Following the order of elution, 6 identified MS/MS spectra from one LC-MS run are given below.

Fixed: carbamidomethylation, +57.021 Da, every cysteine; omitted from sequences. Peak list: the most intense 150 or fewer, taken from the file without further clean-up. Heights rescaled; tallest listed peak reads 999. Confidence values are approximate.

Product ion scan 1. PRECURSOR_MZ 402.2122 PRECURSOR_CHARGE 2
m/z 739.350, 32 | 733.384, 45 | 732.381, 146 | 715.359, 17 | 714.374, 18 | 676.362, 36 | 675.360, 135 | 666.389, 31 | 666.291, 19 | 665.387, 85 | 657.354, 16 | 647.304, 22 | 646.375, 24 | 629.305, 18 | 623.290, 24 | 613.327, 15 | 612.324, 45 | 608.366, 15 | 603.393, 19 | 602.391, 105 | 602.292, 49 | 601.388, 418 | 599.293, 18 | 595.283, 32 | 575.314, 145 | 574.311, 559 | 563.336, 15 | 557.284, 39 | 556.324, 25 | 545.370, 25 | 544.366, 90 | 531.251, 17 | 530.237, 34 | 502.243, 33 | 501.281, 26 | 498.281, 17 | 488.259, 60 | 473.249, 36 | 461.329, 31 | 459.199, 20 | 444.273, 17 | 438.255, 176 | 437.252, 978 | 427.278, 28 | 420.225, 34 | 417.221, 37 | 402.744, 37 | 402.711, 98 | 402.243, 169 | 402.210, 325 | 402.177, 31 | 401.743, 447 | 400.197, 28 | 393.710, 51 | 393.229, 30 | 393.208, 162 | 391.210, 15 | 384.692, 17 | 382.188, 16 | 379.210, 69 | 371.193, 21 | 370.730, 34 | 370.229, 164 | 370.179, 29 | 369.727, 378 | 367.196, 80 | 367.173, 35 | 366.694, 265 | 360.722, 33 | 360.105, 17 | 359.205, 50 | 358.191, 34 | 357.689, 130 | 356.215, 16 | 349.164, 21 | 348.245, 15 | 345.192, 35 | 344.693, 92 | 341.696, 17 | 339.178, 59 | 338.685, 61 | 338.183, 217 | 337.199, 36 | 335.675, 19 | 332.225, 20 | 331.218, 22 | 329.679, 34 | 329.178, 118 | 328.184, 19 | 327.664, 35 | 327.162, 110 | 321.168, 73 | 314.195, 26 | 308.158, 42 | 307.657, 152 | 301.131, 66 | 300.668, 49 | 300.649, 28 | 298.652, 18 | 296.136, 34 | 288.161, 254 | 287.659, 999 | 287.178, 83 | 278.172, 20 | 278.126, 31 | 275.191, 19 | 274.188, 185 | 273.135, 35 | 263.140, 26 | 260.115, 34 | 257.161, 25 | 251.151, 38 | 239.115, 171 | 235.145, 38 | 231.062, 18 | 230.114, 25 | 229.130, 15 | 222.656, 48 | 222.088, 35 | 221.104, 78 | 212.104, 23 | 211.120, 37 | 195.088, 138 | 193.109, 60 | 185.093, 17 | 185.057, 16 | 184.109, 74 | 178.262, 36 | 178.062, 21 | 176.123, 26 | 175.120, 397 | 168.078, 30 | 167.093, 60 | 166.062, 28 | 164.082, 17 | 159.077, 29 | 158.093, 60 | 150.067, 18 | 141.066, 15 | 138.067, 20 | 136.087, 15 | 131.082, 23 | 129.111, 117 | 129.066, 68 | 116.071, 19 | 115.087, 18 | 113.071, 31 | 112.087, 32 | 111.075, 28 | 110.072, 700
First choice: AGTHYVR, secure
From protein: Plasmid partitioning protein RepAb (repAb, Q2K288)
Fragment matches: 175.120 y1 | 274.188 y2 | 437.252 y3 | 574.311 y4 | 287.659 y4²⁺ | 675.360 y5 | 338.183 y5²⁺ | 732.381 y6 | 366.694 y6²⁺ | 129.066 b2 | 230.114 b3 | 367.173 b4 | 530.237 b5 | 629.305 b6 | 158.093 y1-NH3 | 257.161 y2-NH3 | 420.225 y3-NH3 | 557.284 y4-NH3 | 657.354 y5-H2O | 329.178 y5-H2O²⁺ | 714.374 y6-H2O | 715.359 y6-NH3 | 357.689 y6-H2O²⁺ | 212.104 b3-H2O | 349.164 b4-H2O | 339.178 a4 | 502.243 a5 | 393.208 prec-H2O²⁺ | 402.210 prec²⁺ | 131.082 int(GT-CO) | 141.066 int(GT-H2O) | 159.077 int(GT) | 211.120 int(TH-CO) | 221.104 int(TH-H2O) | 235.145 int(YV-CO) | 239.115 int(TH) | 263.140 int(YV) | 273.135 int(HY-CO) | 278.126 int(GTH-H2O) | 296.136 int(GTH) | 301.131 int(HY) | 400.197 int(HYV) | 402.177 int(THY) | 459.199 int(GTHY) | 110.072 imm(H) | 112.087 imm(R-NH3) | 111.075 imm(H) M+1 | 176.123 y1 M+1 | 275.191 y2 M+1 | 288.161 y4²⁺ M+1 | 329.679 y5-H2O²⁺ M+1 | 338.685 y5²⁺ M+1 | 358.191 y6-H2O²⁺ M+1 | 367.196 y6²⁺ M+1 | 393.710 prec-H2O²⁺ M+1 | 402.711 prec²⁺ M+1 | 438.255 y3 M+1 | 575.314 y4 M+1 | 676.362 y5 M+1 | 733.384 y6 M+1

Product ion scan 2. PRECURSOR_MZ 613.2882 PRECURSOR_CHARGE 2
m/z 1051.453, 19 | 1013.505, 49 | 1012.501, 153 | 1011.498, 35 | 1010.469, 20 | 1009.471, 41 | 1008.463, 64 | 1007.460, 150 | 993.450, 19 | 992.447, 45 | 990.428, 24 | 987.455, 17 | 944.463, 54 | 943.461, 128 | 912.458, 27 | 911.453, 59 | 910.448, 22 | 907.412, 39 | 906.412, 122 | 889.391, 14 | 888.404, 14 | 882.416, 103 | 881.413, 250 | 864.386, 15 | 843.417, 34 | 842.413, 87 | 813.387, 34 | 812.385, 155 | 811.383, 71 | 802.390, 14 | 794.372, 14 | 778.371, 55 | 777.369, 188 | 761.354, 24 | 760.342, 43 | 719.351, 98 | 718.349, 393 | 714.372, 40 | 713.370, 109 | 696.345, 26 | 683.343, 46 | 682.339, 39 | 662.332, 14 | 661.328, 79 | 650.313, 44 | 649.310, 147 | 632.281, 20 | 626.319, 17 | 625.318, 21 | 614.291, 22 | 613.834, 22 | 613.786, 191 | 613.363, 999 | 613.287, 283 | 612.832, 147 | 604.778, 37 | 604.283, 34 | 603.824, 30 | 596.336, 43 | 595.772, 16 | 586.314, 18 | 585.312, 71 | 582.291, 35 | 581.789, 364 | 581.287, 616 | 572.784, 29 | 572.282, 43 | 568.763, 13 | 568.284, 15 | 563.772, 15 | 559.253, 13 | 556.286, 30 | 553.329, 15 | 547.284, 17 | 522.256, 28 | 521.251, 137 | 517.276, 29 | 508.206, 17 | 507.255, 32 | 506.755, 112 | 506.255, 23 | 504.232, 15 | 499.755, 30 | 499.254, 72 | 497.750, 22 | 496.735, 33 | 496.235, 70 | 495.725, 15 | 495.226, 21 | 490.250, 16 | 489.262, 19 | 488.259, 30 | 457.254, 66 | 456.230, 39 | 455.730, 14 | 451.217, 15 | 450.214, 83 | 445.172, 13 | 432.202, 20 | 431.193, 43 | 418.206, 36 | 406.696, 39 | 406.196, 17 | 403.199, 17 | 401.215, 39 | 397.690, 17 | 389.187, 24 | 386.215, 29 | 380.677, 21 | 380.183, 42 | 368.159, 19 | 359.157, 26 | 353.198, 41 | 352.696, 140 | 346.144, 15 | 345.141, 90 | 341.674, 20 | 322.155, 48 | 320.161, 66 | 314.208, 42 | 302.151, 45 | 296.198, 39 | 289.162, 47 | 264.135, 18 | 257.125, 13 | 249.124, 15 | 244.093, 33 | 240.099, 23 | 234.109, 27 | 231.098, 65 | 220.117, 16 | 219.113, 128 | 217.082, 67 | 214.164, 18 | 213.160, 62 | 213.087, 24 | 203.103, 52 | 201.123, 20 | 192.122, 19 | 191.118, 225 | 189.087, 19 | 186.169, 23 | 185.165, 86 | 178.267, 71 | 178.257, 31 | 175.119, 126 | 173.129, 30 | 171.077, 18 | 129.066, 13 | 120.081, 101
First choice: AFTEQQAQM[+15.9949]R, secure
From protein: Carbon flux regulator protein (aniA, Q2K325)
Fragment matches: 175.119 y1 | 322.155 y2 | 450.214 y3 | 521.251 y4 | 649.310 y5 | 777.369 y6 | 389.187 y6²⁺ | 906.412 y7 | 1007.460 y8 | 504.232 y8²⁺ | 219.113 b2 | 320.161 b3 | 1051.453 b9 | 386.215 y3-CH4SO | 432.202 y3-H2O | 457.254 y4-CH4SO | 585.312 y5-CH4SO | 632.281 y5-NH3 | 713.370 y6-CH4SO | 760.342 y6-NH3 | 380.677 y6-NH3²⁺ | 842.413 y7-CH4SO | 888.404 y7-H2O | 889.391 y7-NH3 | 943.461 y8-CH4SO | 990.428 y8-NH3 | 495.226 y8-H2O²⁺ | 568.763 y9-H2O²⁺ | 302.151 b3-H2O | 431.193 b4-H2O | 559.253 b5-H2O | 987.455 b9-CH4SO | 191.118 a2 | 581.287 prec-CH4SO²⁺ | 604.283 prec-H2O²⁺ | 604.778 prec-NH3²⁺ | 613.287 prec²⁺ | 359.157 int(TEQ) | 120.081 imm(F) | 192.122 a2 M+1 | 220.117 b2 M+1 | 451.217 y3 M+1 | 495.725 y8-H2O²⁺ M+1 | 522.256 y4 M+1 | 581.789 prec-CH4SO²⁺ M+1 | 582.291 prec-CH4SO²⁺ M+2 | 586.314 y5-CH4SO M+1 | 613.786 prec²⁺ M+1 | 614.291 prec²⁺ M+2 | 650.313 y5 M+1 | 714.372 y6-CH4SO M+1 | 778.371 y6 M+1 | 843.417 y7-CH4SO M+1 | 907.412 y7 M+1 | 944.463 y8-CH4SO M+1 | 1008.463 y8 M+1
Probable second peptide in the scan: TDQYGGSVENR (2+), giving 217.082 b2 | 289.162 y2 | 345.141 b3 | 418.206 y3 | 508.206 b4 | 517.276 y4 | 661.328 y6 | 718.349 y7 | 881.413 y8 | 1009.471 y9

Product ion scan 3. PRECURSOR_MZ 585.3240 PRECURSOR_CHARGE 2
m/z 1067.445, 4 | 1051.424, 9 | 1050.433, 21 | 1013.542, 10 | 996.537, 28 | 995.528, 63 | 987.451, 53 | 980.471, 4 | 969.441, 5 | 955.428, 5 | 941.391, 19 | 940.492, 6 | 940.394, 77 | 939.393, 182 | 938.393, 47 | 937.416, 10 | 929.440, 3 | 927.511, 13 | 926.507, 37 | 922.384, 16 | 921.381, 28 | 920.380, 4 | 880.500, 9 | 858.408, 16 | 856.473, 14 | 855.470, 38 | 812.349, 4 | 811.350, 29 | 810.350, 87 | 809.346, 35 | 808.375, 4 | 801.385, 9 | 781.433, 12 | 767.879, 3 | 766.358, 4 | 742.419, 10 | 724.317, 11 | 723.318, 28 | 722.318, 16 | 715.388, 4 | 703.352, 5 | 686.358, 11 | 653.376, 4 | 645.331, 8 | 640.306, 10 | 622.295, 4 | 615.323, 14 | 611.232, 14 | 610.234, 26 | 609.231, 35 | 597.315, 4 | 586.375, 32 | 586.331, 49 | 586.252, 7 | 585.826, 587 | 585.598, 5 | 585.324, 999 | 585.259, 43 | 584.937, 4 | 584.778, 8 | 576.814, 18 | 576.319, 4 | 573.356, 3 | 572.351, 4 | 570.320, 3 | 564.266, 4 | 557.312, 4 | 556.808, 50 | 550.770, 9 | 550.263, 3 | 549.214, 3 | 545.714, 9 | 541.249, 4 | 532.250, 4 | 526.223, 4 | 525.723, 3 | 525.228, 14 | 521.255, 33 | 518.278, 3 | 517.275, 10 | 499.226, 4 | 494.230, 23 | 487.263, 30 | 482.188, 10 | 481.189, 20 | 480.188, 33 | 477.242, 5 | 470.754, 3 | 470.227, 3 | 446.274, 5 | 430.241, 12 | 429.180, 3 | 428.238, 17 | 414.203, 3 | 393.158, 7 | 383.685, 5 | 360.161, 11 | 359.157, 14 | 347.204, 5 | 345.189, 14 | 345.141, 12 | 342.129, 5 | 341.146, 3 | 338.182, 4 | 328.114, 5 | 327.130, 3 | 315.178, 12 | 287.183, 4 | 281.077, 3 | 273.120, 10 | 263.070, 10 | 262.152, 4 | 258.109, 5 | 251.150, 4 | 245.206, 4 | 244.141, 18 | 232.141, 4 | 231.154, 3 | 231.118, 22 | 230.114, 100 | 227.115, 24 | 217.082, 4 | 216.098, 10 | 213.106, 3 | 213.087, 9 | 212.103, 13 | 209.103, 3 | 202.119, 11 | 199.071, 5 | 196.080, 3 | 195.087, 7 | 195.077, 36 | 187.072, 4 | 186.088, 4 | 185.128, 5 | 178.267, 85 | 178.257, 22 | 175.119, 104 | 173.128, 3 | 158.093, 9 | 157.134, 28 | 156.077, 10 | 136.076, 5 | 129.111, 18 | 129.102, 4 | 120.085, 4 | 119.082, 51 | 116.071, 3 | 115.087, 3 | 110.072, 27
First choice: SRAPIQGAVDR, secure
From protein: Copper-transporting ATPase protein (actP, Q2K000)
Fragment matches: 175.119 y1 | 517.275 y5 | 645.331 y6 | 855.470 y8 | 428.238 y8²⁺ | 926.507 y9 | 244.141 b2 | 315.178 b3 | 653.376 b6 | 781.433 b8 | 880.500 b9 | 995.528 b10 | 158.093 y1-NH3 | 273.120 y2-NH3 | 227.115 b2-NH3 | 287.183 a3 | 576.319 prec-H2O²⁺ | 576.814 prec-NH3²⁺ | 585.324 prec²⁺ | 518.278 y5 M+1 | 585.826 prec²⁺ M+1 | 586.331 prec²⁺ M+2 | 856.473 y8 M+1 | 927.511 y9 M+1 | 996.537 b10 M+1
Probable second peptide in the scan: ALEGDAQGPASR (2+), giving 185.128 b2 | 262.152 y2 | 430.241 y4 | 487.263 y5 | 615.323 y6 | 686.358 y7 | 801.385 y8 | 858.408 y9 | 987.451 y10

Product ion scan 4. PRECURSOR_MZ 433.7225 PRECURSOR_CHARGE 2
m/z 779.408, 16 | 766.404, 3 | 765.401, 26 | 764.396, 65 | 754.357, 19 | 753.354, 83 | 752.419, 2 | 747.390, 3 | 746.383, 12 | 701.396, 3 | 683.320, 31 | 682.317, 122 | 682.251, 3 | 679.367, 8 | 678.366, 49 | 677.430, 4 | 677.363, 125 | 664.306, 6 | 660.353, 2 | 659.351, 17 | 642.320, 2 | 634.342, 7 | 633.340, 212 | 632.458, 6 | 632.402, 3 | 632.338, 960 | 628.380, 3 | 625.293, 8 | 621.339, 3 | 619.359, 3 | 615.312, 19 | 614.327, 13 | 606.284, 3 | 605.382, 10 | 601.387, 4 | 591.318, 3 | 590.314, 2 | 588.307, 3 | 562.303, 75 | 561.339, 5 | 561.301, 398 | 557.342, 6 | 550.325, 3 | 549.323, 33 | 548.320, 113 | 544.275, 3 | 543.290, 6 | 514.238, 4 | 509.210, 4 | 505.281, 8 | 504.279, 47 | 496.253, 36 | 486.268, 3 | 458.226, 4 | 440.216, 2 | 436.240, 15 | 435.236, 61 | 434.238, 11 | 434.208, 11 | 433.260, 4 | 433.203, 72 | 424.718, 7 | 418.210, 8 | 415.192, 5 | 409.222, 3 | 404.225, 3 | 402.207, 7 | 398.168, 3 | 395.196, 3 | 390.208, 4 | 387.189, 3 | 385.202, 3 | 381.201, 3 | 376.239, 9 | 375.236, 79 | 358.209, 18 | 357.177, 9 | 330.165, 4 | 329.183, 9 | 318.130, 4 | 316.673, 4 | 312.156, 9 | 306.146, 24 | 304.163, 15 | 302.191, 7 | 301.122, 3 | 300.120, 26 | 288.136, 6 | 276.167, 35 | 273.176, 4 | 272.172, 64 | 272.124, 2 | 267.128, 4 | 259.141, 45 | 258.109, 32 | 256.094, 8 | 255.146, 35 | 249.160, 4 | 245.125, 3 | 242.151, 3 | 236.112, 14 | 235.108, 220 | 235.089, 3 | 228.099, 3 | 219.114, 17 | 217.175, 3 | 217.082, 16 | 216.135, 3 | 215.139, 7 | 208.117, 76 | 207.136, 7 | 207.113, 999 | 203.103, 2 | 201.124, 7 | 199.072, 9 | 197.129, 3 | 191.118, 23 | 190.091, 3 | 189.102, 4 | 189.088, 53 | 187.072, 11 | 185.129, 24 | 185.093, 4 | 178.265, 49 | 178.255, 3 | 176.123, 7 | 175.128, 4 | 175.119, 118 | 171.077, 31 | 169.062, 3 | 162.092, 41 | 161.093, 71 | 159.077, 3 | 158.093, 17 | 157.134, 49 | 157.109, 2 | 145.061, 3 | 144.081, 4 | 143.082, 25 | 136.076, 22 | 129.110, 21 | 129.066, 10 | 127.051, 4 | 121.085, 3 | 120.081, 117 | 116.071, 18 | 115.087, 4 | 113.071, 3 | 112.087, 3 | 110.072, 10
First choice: SFAGEVTR, secure
From protein: histidine kinase (RHE_PF00265, Q2JZ31)
Fragment matches: 175.119 y1 | 276.167 y2 | 375.236 y3 | 504.279 y4 | 561.301 y5 | 632.338 y6 | 316.673 y6²⁺ | 779.408 y7 | 390.208 y7²⁺ | 235.108 b2 | 306.146 b3 | 157.109 y1-H2O | 158.093 y1-NH3 | 259.141 y2-NH3 | 358.209 y3-NH3 | 486.268 y4-H2O | 543.290 y5-H2O | 544.275 y5-NH3 | 614.327 y6-H2O | 615.312 y6-NH3 | 381.201 y7-H2O²⁺ | 288.136 b3-H2O | 207.113 a2 | 424.718 prec-H2O²⁺ | 129.066 int(AG) | 159.077 int(GE-CO) | 169.062 int(GE-H2O) | 187.072 int(GE) | 191.118 int(FA-CO) | 201.124 int(VT) | 219.114 int(FA) | 258.109 int(AGE) | 312.156 int(EVT-H2O) | 330.165 int(EVT) | 357.177 int(AGEV) | 387.189 int(GEVT) | 112.087 imm(R-NH3) | 120.081 imm(F) | 121.085 imm(F) M+1 | 176.123 y1 M+1 | 208.117 a2 M+1 | 236.112 b2 M+1 | 376.239 y3 M+1 | 505.281 y4 M+1 | 562.303 y5 M+1 | 633.340 y6 M+1 | 634.342 y6 M+2

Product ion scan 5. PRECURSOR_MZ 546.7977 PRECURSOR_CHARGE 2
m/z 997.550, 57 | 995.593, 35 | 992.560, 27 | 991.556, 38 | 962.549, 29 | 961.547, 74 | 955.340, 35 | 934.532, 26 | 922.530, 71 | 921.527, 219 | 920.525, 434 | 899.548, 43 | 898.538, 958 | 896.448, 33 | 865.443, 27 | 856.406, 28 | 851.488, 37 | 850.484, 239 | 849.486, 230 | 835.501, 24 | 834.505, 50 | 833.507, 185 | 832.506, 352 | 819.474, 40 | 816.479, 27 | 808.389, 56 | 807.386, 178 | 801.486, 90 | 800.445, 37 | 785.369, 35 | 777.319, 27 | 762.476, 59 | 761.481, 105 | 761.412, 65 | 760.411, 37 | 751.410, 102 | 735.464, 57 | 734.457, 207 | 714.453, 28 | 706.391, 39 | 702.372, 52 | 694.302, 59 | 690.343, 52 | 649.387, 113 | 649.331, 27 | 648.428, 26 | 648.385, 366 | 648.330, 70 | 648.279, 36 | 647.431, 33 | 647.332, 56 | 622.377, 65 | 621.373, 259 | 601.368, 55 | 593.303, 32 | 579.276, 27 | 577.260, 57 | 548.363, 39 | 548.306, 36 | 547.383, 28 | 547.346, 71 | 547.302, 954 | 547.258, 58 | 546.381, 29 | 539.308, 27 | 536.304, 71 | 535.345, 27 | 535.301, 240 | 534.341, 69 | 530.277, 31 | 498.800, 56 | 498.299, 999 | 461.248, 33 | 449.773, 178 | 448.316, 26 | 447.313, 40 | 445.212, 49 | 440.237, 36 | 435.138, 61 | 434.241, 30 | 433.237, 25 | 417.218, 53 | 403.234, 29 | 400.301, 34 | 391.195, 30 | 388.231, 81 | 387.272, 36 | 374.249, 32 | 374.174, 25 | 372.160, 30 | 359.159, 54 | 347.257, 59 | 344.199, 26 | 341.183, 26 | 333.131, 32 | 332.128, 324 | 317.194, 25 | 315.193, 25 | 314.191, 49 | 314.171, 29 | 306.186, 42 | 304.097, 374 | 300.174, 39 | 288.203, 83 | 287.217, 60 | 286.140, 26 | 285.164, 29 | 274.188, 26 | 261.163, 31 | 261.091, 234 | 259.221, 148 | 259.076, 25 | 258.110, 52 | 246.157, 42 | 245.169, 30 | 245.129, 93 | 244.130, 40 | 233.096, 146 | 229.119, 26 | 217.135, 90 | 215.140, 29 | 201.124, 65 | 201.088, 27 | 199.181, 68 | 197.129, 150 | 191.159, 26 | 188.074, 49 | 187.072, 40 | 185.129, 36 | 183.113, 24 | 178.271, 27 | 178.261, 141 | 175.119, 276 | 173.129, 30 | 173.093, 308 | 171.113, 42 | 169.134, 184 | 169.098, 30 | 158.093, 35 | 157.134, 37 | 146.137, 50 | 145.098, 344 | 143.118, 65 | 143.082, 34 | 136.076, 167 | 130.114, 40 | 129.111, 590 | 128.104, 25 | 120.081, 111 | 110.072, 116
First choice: MEAILFAAAR, secure
From protein: Thymidylate kinase (tmk, Q2K893)
Fragment matches: 175.119 y1 | 246.157 y2 | 317.194 y3 | 388.231 y4 | 535.301 y5 | 648.385 y6 | 832.506 y8 | 961.547 y9 | 261.091 b2 | 332.128 b3 | 445.212 b4 | 158.093 y1-NH3 | 233.096 a2 | 417.218 a4 | 314.171 int(EAI) | 403.234 int(LFAA) | 120.081 imm(F) | 333.131 b3 M+1 | 536.304 y5 M+1 | 649.387 y6 M+1 | 833.507 y8 M+1 | 834.505 y8 M+2 | 835.501 y8 M+3 | 962.549 y9 M+1

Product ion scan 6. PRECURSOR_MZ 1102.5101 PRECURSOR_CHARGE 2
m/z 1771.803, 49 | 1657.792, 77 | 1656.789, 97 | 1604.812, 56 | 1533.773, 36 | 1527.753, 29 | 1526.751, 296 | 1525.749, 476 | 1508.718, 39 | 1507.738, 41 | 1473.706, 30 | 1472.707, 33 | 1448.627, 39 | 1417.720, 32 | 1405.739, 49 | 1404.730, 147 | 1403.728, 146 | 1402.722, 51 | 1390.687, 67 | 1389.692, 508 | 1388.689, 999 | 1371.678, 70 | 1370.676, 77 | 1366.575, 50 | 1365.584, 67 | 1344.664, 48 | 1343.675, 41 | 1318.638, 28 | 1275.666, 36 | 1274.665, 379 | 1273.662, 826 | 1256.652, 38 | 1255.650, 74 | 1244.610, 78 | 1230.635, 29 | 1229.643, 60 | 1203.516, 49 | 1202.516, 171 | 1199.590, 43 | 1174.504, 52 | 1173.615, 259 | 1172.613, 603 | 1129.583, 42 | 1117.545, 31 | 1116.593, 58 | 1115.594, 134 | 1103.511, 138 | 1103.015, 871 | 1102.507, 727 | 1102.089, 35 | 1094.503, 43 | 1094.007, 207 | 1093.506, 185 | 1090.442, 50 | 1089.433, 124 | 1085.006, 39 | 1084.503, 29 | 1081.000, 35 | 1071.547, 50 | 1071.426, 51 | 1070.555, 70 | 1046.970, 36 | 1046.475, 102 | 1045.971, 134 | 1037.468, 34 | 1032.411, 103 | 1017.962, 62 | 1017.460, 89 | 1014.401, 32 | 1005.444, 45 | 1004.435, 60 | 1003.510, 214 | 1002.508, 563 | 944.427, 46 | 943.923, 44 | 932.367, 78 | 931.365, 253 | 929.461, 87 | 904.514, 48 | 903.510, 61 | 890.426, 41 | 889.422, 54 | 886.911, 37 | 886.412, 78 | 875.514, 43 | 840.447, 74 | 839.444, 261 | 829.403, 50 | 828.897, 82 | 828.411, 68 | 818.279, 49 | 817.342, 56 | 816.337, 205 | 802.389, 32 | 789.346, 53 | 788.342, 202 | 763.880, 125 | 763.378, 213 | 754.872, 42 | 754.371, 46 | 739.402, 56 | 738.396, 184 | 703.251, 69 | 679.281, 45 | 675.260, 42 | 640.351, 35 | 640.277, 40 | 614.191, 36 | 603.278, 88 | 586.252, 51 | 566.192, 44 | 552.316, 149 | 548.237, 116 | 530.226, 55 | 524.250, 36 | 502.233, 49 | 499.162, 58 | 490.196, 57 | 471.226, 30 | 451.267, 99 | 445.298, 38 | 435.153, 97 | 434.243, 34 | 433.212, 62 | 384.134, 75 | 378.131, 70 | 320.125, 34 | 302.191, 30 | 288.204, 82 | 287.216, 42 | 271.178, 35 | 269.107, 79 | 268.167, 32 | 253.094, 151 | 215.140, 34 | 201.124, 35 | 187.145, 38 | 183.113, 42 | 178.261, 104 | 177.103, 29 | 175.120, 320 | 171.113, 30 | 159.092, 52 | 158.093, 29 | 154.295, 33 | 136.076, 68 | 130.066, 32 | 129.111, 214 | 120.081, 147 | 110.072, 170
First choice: IGFDDMHDTGIYTWTYLR, secure
From protein: Hypothetical conserved protein (RHE_CH02391, Q2K7L5)
Fragment matches: 175.120 y1 | 288.204 y2 | 451.267 y3 | 552.316 y4 | 738.396 y5 | 839.444 y6 | 1002.508 y7 | 1115.594 y8 | 1172.613 y9 | 1273.662 y10 | 1388.689 y11 | 1525.749 y12 | 763.378 y12²⁺ | 1656.789 y13 | 828.897 y13²⁺ | 1771.803 y14 | 886.412 y14²⁺ | 943.923 y15²⁺ | 1017.460 y16²⁺ | 1045.971 y17²⁺ | 171.113 b2 | 433.212 b4 | 548.237 b5 | 679.281 b6 | 816.337 b7 | 931.365 b8 | 1032.411 b9 | 1089.433 b10 | 1202.516 b11 | 1365.584 b12 | 158.093 y1-NH3 | 271.178 y2-NH3 | 434.243 y3-NH3 | 1255.650 y10-H2O | 1370.676 y11-H2O | 1507.738 y12-H2O | 1508.718 y12-NH3 | 754.371 y12-H2O²⁺ | 530.226 b5-H2O | 1014.401 b9-H2O | 1071.426 b10-H2O | 1448.627 b13-H2O | 788.342 a7 | 1093.506 prec-H2O²⁺ | 1102.507 prec²⁺ | 253.094 int(HD) | 269.107 int(MH) | 320.125 int(GFD) | 378.131 int(FDD) | 384.134 int(DMH) | 435.153 int(GFDD) | 499.162 int(DDMH) | 110.072 imm(H) | 120.081 imm(F) | 136.076 imm(Y) | 159.092 imm(W) | 739.402 y5 M+1 | 754.872 y12-H2O²⁺ M+1 | 763.880 y12²⁺ M+1 | 789.346 a7 M+1 | 817.342 b7 M+1 | 829.403 y13²⁺ M+1 | 840.447 y6 M+1 | 886.911 y14²⁺ M+1 | 932.367 b8 M+1 | 944.427 y15²⁺ M+1 | 1003.510 y7 M+1 | 1017.962 y16²⁺ M+1 | 1046.475 y17²⁺ M+1 | 1046.970 y17²⁺ M+2 | 1090.442 b10 M+1 | 1094.007 prec-H2O²⁺ M+1 | 1094.503 prec-H2O²⁺ M+2 | 1103.015 prec²⁺ M+1 | 1103.511 prec²⁺ M+2 | 1116.593 y8 M+1 | 1173.615 y9 M+1 | 1203.516 b11 M+1 | 1256.652 y10-H2O M+1 | 1274.665 y10 M+1 | 1275.666 y10 M+2 | 1366.575 b12 M+1 | 1371.678 y11-H2O M+1 | 1389.692 y11 M+1 | 1390.687 y11 M+2 | 1526.751 y12 M+1 | 1527.753 y12 M+2 | 1657.792 y13 M+1

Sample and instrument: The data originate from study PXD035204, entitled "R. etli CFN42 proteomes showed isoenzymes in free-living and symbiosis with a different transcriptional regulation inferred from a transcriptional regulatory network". In terms of species, the sample is from Rhizobium etli CFN 42. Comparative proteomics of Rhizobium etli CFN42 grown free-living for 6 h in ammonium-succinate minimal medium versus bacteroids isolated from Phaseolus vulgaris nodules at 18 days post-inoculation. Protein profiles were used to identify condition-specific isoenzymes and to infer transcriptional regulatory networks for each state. The enzyme used for digestion was trypsin. Peptides were fragmented with HCD and the spectra were recorded on LTQ.